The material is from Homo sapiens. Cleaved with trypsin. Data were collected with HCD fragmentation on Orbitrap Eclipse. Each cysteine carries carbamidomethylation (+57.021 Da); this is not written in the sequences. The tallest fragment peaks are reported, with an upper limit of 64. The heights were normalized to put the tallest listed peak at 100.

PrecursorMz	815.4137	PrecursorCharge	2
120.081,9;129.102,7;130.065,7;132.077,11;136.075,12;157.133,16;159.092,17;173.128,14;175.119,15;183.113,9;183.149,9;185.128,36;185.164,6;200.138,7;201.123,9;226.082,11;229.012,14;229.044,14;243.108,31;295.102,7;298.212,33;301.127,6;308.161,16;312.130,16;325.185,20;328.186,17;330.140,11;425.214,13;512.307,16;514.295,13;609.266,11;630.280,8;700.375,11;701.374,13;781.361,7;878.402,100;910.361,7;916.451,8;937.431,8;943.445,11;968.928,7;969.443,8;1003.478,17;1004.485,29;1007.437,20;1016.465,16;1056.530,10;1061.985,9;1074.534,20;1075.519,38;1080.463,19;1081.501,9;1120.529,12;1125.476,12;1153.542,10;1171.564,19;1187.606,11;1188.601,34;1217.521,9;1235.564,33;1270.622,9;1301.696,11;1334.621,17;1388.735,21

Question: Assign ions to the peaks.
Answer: 175.119 y1 | 514.295 y4 | 700.375 y5 | 916.451 y7 | 1003.478 y8 | 1187.606 y10 | 243.108 b2 | 330.140 b3 | 226.082 b2-NH3 | 312.130 b3-H2O | 425.214 b4-H2O | 298.212 internal-LLA | 159.092 immonium W

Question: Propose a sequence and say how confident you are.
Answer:
* NQSLLASSEWPELR (0.99)
Probable co-eluting peptide: NPIWNETLVYHGITDEDM(ox)QR (3+, m/z 816.38): 325.185 b3 | 910.361 y7 | 1080.463 y9 | 1217.521 y10